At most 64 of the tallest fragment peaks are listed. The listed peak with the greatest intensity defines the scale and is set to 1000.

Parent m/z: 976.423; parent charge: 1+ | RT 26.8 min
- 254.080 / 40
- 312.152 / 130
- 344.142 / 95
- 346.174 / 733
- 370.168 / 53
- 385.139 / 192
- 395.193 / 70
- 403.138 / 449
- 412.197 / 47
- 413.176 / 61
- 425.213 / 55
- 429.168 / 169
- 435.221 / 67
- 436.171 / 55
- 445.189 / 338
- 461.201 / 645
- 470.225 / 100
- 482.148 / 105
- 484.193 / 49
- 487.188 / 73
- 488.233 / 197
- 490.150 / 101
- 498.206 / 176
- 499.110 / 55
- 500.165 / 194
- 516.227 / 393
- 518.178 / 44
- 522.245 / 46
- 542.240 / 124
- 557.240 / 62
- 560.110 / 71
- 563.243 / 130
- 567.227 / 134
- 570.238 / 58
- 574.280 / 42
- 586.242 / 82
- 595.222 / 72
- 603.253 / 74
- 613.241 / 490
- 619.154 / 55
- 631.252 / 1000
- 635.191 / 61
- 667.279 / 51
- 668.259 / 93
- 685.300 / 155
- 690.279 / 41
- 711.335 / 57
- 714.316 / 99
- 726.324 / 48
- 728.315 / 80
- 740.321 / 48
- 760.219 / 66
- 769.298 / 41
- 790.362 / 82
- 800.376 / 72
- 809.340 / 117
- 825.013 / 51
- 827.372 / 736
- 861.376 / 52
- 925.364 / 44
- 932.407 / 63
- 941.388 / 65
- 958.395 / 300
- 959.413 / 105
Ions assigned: 312.152 [internal-DPV]; 344.142 [internal-DID]; 346.174 [y3]; 385.139 [b4-H2O]; 403.138 [b4]; 445.189 [internal-TDID]; 461.201 [y4]; 488.233 [a5]; 498.206 [b5-H2O]; 516.227 [b5]; 574.280 [y5]; 603.253 [a6]; 613.241 [b6-H2O]; 631.252 [b6]; 728.315 [b7]; 790.362 [y7]; 827.372 [b8]; 958.395 [prec-H2O]; 959.413 [prec-NH3]
First choice: GETDIDPVM
Match confidence: 0.99
Modified residues: none; Calculated mass: 975.4219 Da; Explained intensity: 65%; Protein match: Endoribonuclease Dicer (DICER1, Q9UPY3); Residues: 597-605; Protein's organism: Homo sapiens; Observed mass: 975.416 Da

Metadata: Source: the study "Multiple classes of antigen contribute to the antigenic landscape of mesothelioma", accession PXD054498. The sample derives from Homo sapiens. The sample: material: pleural effusion cells; clinical group: epithelioid malignant pleural mesothelioma; extract: HLA class I peptides (W6/32 immunoprecipitation). These peptides were analyzed without prior protease digestion. What were the spectra measured on? Bruker Daltonics timsTOF series.